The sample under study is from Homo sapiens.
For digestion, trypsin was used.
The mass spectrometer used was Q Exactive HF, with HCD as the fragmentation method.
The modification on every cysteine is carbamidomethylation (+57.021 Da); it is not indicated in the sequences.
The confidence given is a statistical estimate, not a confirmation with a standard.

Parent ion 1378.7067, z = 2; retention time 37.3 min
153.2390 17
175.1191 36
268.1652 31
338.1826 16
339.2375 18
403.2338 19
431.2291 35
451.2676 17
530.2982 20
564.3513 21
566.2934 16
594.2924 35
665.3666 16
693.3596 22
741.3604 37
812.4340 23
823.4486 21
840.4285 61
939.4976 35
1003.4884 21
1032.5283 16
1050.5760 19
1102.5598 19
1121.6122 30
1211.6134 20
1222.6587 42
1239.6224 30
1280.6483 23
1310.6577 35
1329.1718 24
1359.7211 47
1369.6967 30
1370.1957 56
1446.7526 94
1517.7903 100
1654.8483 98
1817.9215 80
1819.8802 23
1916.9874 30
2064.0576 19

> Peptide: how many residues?
A total of 23 residues.

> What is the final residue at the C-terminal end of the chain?
Arginine (R).

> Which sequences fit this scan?
VPGLYYFVYHASHTANLCVLLYR, confident

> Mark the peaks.
y1 175.1191
y2 338.1826
y3 451.2676
y4 564.3513
y6 823.4486
y8 1050.5760
y9 1121.6122
y10 1222.6587
y11 1359.7211
y12 1446.7526
y13 1517.7903
y14 1654.8483
y15 1817.9215
y16 1916.9874
y17 2064.0576
y17++ 1032.5283
y21++ 1280.6483
y22++ 1329.1718
b5 530.2982
b6 693.3596
b7 840.4285
b8 939.4976
b9 1102.5598
b10 1239.6224
b11 1310.6577
a6 665.3666
a7 812.4340
p-H2O++ 1369.6967
p-NH3++ 1370.1957
internal PGL 268.1652
internal PGLY 431.2291
internal PGLYY 594.2924
internal PGLYYF 741.3604

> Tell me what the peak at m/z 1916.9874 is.
m/z 1916.9874: y16, the last 16 residues (VYHASHTANLCVLLYR), charge 1+.

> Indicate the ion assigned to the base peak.
The peak at m/z 1517.7903 comes from y13, that is, the last 13 residues (ASHTANLCVLLYR), charge 1+.

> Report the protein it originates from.
Complement C1q subcomponent subunit C (C1QC, P02747), residues 162 to 184.

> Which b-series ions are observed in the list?
b5, b6, b7, b8, b9, b10 and b11.